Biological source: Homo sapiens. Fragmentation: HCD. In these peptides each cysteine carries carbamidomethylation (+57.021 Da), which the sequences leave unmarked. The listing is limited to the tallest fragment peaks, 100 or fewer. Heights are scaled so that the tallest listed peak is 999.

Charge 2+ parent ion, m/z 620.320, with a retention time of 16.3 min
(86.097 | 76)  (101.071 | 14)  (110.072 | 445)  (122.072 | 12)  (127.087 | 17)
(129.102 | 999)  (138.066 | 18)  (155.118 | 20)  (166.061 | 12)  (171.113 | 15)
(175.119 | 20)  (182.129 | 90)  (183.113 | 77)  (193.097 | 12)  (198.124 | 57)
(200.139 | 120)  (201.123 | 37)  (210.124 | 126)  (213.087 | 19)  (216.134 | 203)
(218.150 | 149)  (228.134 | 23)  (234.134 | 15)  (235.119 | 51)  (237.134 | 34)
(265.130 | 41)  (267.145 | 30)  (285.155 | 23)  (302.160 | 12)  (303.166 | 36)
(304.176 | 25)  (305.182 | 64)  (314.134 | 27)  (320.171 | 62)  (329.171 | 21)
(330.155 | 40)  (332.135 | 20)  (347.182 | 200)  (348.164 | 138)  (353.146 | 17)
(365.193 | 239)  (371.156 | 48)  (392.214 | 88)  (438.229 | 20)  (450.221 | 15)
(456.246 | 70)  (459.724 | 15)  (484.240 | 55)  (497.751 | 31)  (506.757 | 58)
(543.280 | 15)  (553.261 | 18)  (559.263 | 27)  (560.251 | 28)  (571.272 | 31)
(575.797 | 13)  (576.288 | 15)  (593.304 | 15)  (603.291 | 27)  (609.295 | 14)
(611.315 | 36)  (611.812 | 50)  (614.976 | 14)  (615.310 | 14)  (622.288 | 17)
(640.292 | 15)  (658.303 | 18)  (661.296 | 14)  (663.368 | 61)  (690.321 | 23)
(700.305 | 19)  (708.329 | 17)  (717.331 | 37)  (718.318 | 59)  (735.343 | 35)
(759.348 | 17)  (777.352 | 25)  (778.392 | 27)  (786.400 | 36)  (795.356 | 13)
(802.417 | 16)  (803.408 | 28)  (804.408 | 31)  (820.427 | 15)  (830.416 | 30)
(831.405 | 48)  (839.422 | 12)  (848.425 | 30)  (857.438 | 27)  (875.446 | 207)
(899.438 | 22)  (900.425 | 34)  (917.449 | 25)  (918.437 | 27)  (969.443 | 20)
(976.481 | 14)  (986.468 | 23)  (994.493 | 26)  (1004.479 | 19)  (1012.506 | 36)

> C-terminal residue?
Alanine [A].

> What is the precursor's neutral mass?
1238.625 Da, calculated as (m/z − 1.00728) × 2.

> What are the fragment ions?
110.072 imm H
365.193 b3
875.446 y9
216.134 int. SK
347.182 b3-H2O
218.150 y2
348.164 b3-NH3
210.124 b2-H2O
200.139 a2
392.214 y4
86.097 imm L/I
305.182 y3
663.368 y7
718.318 b7-NH3
506.757 y10++
198.124 int. SK-H2O
484.240 int. PDTGI
235.119 int. HP
611.812 precursor-NH3++
831.405 b8-NH3
371.156 int. PDTG
201.123 y2-NH3
717.331 b7-H2O
611.315 precursor-H2O++
303.166 int. SSK
1012.506 y10
735.343 b7
237.134 int. VH
497.751 y10-H2O++
571.272 int. PDTGIS
830.416 b8-H2O
848.425 b8
560.251 b5-NH3
778.392 y8
559.263 b5-H2O
918.437 b9-NH3
857.438 y9-H2O
314.134 int. PDT
994.493 y10-H2O
917.449 b9-H2O
285.155 int. SSK-H2O
228.134 b2
438.229 y9++
1004.479 b10-H2O
213.087 int. PD
171.113 int. GI
820.427 a8
459.724 b9-NH3++
661.296 b6-NH3
101.071 a1
575.797 b11++

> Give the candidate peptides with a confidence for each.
{"QVHPDTGISSKA": "99%"}

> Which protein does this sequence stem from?
Histone H2B type 3-B (H2BC26, Q8N257), residues 48 to 59 (not unique: other genes encoding it, 14).

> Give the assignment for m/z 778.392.
m/z 778.392, ion y8, the last 8 residues (DTGISSKA), charge 1+.